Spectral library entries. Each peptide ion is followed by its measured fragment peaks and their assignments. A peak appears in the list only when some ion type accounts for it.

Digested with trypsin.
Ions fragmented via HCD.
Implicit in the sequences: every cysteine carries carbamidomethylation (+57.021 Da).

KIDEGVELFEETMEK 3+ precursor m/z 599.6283
129.103	47	y1-18
130.087	21	y1-17
147.113	33	y1
201.124	12	ID-28 internal
215.140	17	EL-28 internal
229.119	11	ID internal
233.096	28	TM internal
243.134	18	EL internal
245.077	9	DE internal
249.124	24	FE-28 internal
258.145	39	y2-18
261.090	27	ME internal
276.155	24	y2
277.118	29	FE internal
302.100	12	DEG internal
357.213	12	b3
401.167	23	DEGV internal
407.196	28	y3
508.243	39	y4
543.279	33	b5
614.355	18	a6
619.275	16	y5-18
624.341	12	b6-18
637.287	55	y5
642.347	58	b6
743.393	17	a7
748.321	33	y6-18
753.379	11	b7-18
766.329	98	y6
771.389	100	b7
856.483	15	a8
884.475	48	b8
913.397	88	y7
1026.478	18	y8
Probability: 99%

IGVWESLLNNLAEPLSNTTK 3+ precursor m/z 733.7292
159.092	17	immonium W
171.113	9	b2
173.129	9	SL-28 internal
183.150	9	PL-28 internal
201.086	6	AE internal
201.123	11	SL internal
211.143	9	PL internal
228.135	10	LN internal
229.094	9	NN internal
248.161	6	y2
270.182	8	b3
298.176	6	PLS internal
316.131	8	WE internal
342.175	7	LNN internal
380.714	15	y7(2+)
456.264	7	b4
463.250	9	y4
472.219	7	GVWE internal
513.269	8	PLSNT internal
550.284	35	y5
585.308	8	b5
654.322	8	b6-18
663.372	10	y6
672.334	8	b6
742.421	8	y7-18
743.395	8	y7-17
760.420	100	y7
767.409	13	b7-18
785.422	16	b7
871.454	14	y8-18
889.464	30	y8
942.477	7	y9-18
960.503	42	y9
1012.554	7	b9
1073.592	7	y10
1109.565	8	b10-17
1126.587	15	b10
Probability: 99%

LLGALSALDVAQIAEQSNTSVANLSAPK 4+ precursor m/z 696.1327
199.181	51	a2
200.103	28	AQ internal
201.087	21	AE internal
201.124	14	LS internal
214.156	9	QI-28 internal
216.098	10	QS internal
226.155	10	y2-18
227.176	25	b2
229.119	15	LD internal
242.150	21	QI internal
244.166	69	y2
284.196	16	b3
296.162	11	IAE-18 internal
299.172	15	VAQ internal
300.155	12	ALD internal
313.188	10	AQI internal
314.173	14	IAE internal
315.204	28	y3
327.238	10	a4
329.146	16	AEQ internal
355.235	30	b4
387.189	10	SALD internal
402.236	24	y4
468.319	14	b5
515.323	15	y5
626.387	20	b7
629.364	34	y6
700.398	100	y7
739.471	12	b8
799.473	51	y8
854.498	69	b9
886.504	45	y9
953.572	23	b10
987.541	18	y10
1024.608	16	b11
1188.629	21	y12
Probability: 99%

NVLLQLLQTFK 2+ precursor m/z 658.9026
101.072	18	immonium Q
120.081	51	immonium F
129.102	6	y1-18
130.086	8	y1-17
147.113	16	y1
186.124	100	a2
214.119	61	b2
242.150	14	LQ internal
310.175	6	b3-17
327.203	25	b3
355.235	17	LLQ internal
395.230	9	y3
468.318	7	LLQL internal
506.259	7	y4-17
523.291	10	y4
636.369	14	y5
749.459	10	y6
860.478	8	y7-17
877.511	10	y7
990.585	18	y8
1103.684	14	y9
Probability: 99%

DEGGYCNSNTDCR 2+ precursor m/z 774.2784
133.043	18	immonium C(cam)
136.076	51	immonium Y
175.119	20	y1
217.083	35	a2
245.078	32	b2
302.099	20	b3
335.150	100	y2
359.119	38	b4
450.176	19	y3
551.223	36	y4
665.258	22	y5
752.296	61	y6
849.320	22	y7-17
866.348	76	y7
1009.344	24	y8-17
1026.370	52	y8
1189.426	21	y9
1303.481	20	y11
Probability: 99%

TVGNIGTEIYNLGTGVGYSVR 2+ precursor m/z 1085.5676
172.071	9	GN internal
173.129	23	a2
175.120	20	y1
201.124	26	b2
228.134	6	NI internal
240.136	11	b3-18
258.145	11	b3
285.155	10	GNI internal
344.194	7	y3-17
361.217	8	y3
372.188	26	b4
468.246	12	b5-17
485.272	13	b5
507.257	7	y4-17
581.303	38	y5
680.376	9	y6
737.380	22	y7
755.364	9	b8-17
838.446	12	y8
895.462	71	y9
1008.547	26	y10
1122.594	43	y11
1285.663	100	y12
1398.743	36	y13
1527.772	32	y14
1628.838	24	y15
1685.854	97	y16
1798.960	13	y17
1799.959	18	y17 isotope
Probability: 99%